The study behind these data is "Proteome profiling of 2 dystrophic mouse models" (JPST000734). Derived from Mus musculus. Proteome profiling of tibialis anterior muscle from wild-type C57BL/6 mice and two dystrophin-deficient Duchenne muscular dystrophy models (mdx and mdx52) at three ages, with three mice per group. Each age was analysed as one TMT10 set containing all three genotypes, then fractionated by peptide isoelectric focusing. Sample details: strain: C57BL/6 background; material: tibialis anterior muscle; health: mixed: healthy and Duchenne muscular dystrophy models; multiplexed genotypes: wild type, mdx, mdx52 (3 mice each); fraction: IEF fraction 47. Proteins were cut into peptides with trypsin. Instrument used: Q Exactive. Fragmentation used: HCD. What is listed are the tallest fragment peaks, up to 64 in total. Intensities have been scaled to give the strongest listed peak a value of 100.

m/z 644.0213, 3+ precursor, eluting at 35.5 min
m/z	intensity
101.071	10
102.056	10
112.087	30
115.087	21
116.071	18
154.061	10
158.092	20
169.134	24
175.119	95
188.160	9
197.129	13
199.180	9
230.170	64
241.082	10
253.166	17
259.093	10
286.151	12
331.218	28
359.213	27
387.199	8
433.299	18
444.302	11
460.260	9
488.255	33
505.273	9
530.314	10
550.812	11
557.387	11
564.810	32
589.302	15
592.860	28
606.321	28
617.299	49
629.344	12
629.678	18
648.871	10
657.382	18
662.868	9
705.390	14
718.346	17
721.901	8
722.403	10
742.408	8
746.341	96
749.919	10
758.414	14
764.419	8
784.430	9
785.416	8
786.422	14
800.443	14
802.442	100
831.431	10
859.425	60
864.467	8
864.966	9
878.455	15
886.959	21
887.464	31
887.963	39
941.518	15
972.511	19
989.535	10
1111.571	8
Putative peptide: [TMT6plex]-EEEELLRPVTTTQR (confident, 99%)
Modifications: a TMT 6/10/11-plex tag on the N-terminus | Elemental formula: C79[13C]4H141N22[15N]O29 | Theoretical neutral mass: 1929.0370 Da | Intensity explained: 73% | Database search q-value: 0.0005 | Protein match: Titin (Ttn, A2ASS6) | Protein positions: 33990-34003 | Order not shown by the fragments: T11-Q13
Peak assignments: 101.071 is imm(Q); 102.056 is imm(E); 112.087 is imm(R-NH3); 158.092 is y_1-NH3; 169.134 is PV-CO internal; 175.119 is y_1; 197.129 is PV internal; 230.170 is whole tag; 241.082 is EE-H2O internal; 259.093 is EE internal; 286.151 is y_2-NH3; 331.218 is a_1; 359.213 is b_1; 387.199 is y_3-NH3; 460.260 is a_2; 488.255 is b_2; 505.273 is y_4; 564.810 is b_7++; 589.302 is a_3; 592.860 is y_10++; 606.321 is y_5; 617.299 is b_3; 648.871 is y_11-NH3++; 657.382 is y_11++; 662.868 is b_9++; 705.390 is y_6; 718.346 is a_4; 721.901 is y_12++; 722.403 is y_12++ M+1; 746.341 is b_4; 784.430 is y_7-H2O; 785.416 is y_7-NH3; 786.422 is y_13++; 802.442 is y_7; 831.431 is a_5; 859.425 is b_5; 941.518 is y_8-NH3; 972.511 is b_6